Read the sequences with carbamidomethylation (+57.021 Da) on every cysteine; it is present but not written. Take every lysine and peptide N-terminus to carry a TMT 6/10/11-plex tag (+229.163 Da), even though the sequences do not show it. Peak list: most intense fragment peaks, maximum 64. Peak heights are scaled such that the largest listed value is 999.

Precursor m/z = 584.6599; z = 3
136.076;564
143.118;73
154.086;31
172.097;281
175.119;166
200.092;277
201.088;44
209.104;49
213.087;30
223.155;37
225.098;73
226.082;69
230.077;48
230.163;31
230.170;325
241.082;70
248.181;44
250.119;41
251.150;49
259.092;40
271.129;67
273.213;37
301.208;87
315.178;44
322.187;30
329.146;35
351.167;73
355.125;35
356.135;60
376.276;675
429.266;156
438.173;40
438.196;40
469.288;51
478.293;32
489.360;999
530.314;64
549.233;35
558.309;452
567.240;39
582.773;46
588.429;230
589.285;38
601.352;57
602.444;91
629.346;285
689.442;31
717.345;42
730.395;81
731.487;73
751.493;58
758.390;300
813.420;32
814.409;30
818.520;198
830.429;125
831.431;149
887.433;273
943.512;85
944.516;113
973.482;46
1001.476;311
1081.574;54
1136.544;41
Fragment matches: 376.276 is y(1); 489.360 is y(2); 588.429 is y(3); 751.493 is y(4); 301.208 is b(1); 429.266 is b(2); 558.309 is b(3); 629.346 is b(4); 758.390 is b(5); 887.433 is b(6); 1001.476 is b(7); 273.213 is a(1); 530.314 is a(3); 601.352 is a(4); 730.395 is a(5); 973.482 is a(7); 201.088 is int(EA); 241.082 is int(EE-H2O); 259.092 is int(EE); 329.146 is int(QEA); 136.076 is imm(Y); 230.170 is whole tag
Proposed peptide: AQEAEENYVIK
Estimated probability: 99%
PTMs: only the fixed ones
Molecular formula: C72[13C]8H128N16[15N]2O25
Precursor mass error: +4.1 ppm
Cleavages seen: 10 of 10
Taxon: Mus musculus
Precursor neutral mass: 1750.958 Da

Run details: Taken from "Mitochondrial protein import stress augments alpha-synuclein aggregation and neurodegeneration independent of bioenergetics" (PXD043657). The sample derives from Mus musculus. Conditions of this sample: material: spinal cord, Triton X-100 insoluble fraction; extract: 0.5% Triton X-100 insoluble fraction. The proteins underwent trypsin digestion. MS used: Orbitrap Fusion Lumos.